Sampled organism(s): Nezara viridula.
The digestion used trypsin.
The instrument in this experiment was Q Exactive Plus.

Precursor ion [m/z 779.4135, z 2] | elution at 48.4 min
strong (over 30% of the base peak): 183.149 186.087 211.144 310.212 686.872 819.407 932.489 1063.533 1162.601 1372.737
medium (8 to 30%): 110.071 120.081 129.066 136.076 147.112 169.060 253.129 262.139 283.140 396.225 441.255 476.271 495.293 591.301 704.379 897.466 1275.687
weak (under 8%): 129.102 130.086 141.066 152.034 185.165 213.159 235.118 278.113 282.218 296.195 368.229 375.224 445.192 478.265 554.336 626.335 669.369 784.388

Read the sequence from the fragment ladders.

With m/z 779.4135 and charge 2+, the precursor has a neutral mass of 1556.812 Da.

Stepping through the y ions from the C-terminus, beginning from water plus a proton (19.018):
y1 147.112: +128.094 = K
y2 262.139: +115.027 = D
y3 375.224: +113.085 = L/I
y4 476.271: +101.047 = T
y5 591.301: +115.030 = D
y6 704.379: +113.078 = L/I
y7 819.407: +115.028 = D
y8 932.489: +113.082 = L/I
y9 1063.533: +131.044 = M
y10 1162.601: +99.068 = V
y11 1275.687: +113.086 = L/I
y12 1372.737: +97.050 = P
From the last y ion to the intact peptide (MH+): 185.08 = possibly A + N, or G + Q (order not shown)

b series, reading in from the N-terminus, initial value a proton (1.007):
b2 186.087: +185.080 = possibly A + N, or G + Q (order not shown)
b3 283.140: +97.053 = P
b4 396.225: +113.085 = L/I
b5 495.293: +99.068 = V
b6 626.335: +131.042 = M

Putting the steps together: {185.080}PLVMLDLDTLDK. This is not a full sequence. L is written for L/I.

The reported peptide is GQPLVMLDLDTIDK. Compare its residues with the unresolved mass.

GQ weighs 185.080, for the gap of 185.080.
Total: 1556.812 Da calculated, 1556.812 Da from the precursor.

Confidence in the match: 0.99
Annotated peaks: 129.102 [y1-H2O], 130.086 [y1-NH3], 147.112 [y1], 169.060 [b2-NH3], 183.149 [int(PL-CO)], 185.165 [int(LV-CO)], 186.087 [b2], 211.144 [int(PL)], 213.159 [int(LV)], 262.139 [y2], 283.140 [b3], 310.212 [int(PLV)], 368.229 [a4], 375.224 [y3], 396.225 [b4], 441.255 [int(PLVM)], 445.192 [int(DLDT)], 476.271 [y4], 478.265 [b5-NH3], 495.293 [b5], 554.336 [int(PLVML)], 591.301 [y5], 626.335 [b6], 686.872 [y12++], 704.379 [y6], 819.407 [y7], 932.489 [y8], 1063.533 [y9], 1162.601 [y10], 1275.687 [y11], 1372.737 [y12]